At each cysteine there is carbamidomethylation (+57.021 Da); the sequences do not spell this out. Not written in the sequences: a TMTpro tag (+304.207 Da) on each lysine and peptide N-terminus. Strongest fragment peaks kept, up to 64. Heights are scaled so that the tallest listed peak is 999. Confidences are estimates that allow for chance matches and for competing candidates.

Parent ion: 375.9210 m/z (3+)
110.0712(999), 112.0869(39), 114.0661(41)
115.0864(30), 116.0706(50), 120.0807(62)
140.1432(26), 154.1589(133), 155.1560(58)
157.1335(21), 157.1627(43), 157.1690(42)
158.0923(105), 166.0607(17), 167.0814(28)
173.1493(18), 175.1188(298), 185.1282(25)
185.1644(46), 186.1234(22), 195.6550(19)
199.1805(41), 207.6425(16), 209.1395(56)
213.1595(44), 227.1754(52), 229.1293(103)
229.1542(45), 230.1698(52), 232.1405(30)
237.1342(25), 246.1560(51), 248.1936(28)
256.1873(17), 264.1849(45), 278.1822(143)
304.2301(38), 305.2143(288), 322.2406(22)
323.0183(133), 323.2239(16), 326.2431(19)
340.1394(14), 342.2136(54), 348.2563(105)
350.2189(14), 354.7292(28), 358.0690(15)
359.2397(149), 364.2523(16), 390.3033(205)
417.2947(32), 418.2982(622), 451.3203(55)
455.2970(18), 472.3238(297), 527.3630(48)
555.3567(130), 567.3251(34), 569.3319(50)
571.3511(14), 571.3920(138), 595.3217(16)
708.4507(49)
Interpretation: IHVILAR
Chance of being right: 90%
PTMs: only the fixed ones; Elemental formula: C46[13C]7H93N13[15N]2O11; Theoretical neutral mass: 1124.7355 Da; Precursor mass error: +5.1 ppm; Intensity explained: 75%; Bond coverage: 6 of 6; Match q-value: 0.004; From protein: Phosphatidylcholine transfer protein (PCTP, Q9UKL6); Protein's organism: Homo sapiens; Neutral mass: 1124.741 Da; Order not fixed by the main ion series: none
What each peak is: 110.0712 is imm. H | 418.2982 is b1 | 175.1188 is y1 | 472.3238 is y4 | 305.2143 is intact tag | 390.3033 is a1 | 359.2397 is y3 | 278.1822 is b2++ | 571.3920 is y5 | 555.3567 is b2 | 158.0923 is y1-NH3 | 229.1293 is y2-NH3 | 209.1395 is internal-HV-CO | 342.2136 is y3-NH3 | 227.1754 is internal-IL | 246.1560 is y2 | 708.4507 is y6 | 527.3630 is a2 | 185.1644 is internal-VI-CO | 213.1595 is internal-VI | 199.1805 is internal-IL-CO | 112.0869 is imm. R-NH3 | 354.7292 is y6++ | 237.1342 is internal-HV | 185.1282 is internal-LA | 157.1335 is internal-LA-CO | 326.2431 is internal-VIL | 455.2970 is y4-NH3 | 350.2189 is internal-HVI

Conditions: The sample originates from Homo sapiens. Protease used: trypsin. Acquisition: HCD on Orbitrap Exploris 480.